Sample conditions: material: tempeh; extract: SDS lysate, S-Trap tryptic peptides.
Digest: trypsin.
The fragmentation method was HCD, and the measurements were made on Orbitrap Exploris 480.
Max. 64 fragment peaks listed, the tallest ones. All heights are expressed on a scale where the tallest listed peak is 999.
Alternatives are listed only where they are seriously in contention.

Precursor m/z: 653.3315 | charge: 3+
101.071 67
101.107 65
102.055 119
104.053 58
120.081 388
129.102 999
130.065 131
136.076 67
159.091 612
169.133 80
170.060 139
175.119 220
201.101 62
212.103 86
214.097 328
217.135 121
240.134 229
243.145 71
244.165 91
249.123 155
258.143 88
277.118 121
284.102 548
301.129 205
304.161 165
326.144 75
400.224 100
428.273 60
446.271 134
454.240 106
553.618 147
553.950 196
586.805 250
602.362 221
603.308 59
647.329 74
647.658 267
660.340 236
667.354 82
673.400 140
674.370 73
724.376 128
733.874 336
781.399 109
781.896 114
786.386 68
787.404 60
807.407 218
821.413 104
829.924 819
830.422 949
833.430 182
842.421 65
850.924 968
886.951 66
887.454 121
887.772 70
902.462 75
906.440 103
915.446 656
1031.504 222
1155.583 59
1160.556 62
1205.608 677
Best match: KESFFFPFELPREER
Confidence: 0.99
Theoretical neutral mass: 1956.9734 Da
Precursor mass error: -0.4 ppm
Share of listed intensity explained: 34%
Bond coverage: 9 of 14
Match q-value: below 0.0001
Stretches of unproven order: P7-E9, L10-E13
Peak identities: 850.924: y13++; 915.446: y14++; 120.081: imm F; 733.874: y11++; 647.658: parent-NH3+++; 586.805: y9++; 660.340: y10++; 240.134: b2-H2O; 175.119: y1; 807.407: y12++; 304.161: y2; 102.055: imm E; 906.440: y14-H2O++; 400.224: y6++; 258.143: b2; 647.329: parent-H2O+++; 786.386: b6; 101.107: a1; 1155.583: y9-NH3